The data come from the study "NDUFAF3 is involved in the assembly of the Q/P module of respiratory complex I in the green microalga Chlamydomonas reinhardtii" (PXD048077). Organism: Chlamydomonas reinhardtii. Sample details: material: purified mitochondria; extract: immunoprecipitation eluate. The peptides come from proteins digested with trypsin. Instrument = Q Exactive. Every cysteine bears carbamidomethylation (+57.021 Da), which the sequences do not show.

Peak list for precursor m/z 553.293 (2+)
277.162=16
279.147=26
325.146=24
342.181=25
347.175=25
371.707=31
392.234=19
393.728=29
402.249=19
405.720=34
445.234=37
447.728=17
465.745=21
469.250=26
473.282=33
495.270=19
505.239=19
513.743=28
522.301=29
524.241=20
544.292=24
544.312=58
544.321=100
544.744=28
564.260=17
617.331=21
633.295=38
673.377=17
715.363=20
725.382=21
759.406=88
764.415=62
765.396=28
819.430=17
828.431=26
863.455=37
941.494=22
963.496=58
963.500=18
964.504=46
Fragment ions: {"y4+": 402.249, "y5+": 473.282, "y6+": 544.321, "y8+": 759.406, "y10+": 963.500, "b4+": 347.175, "b7+": 633.295, "y9-NH3++": 445.234, "parent-H2O++": 544.292}
What it could be:
  AAGFSQAAAVGR (90%)
PTMs: none
Share of listed intensity explained: 31%
Cleavages seen: 5 of 11
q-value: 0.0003
Protein: Selenide, water dikinase (CHLRE_13g562501v5, A0A2K3CZ09)
Residues: 422-433
Taxon: Chlamydomonas reinhardtii
Neutral mass: 1104.571 Da
Order not shown by the fragments: G3-F4, S5-Q6, A9-R12